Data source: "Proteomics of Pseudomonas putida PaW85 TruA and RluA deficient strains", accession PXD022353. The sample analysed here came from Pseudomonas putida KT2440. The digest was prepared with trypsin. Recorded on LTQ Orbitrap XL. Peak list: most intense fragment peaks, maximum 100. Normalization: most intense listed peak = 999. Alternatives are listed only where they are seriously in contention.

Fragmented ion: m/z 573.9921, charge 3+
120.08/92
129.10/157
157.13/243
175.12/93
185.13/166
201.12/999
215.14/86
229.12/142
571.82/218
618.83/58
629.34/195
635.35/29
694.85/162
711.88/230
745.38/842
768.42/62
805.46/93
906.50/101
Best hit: ALISVSDKTGILEFAR [strong, 90%]
Formula: C77H130N20O24
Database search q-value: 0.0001
Organism: Pseudomonas putida
Measured neutral mass: 1718.954 Da
Identified fragments: 120.08 = F immonium, 157.13 = a2+, 175.12 = y1+, 185.13 = b2+, 618.83 = y11++, 635.35 = y5+, 711.88 = y13++, 768.42 = y14++, 805.46 = y7+, 906.50 = y8+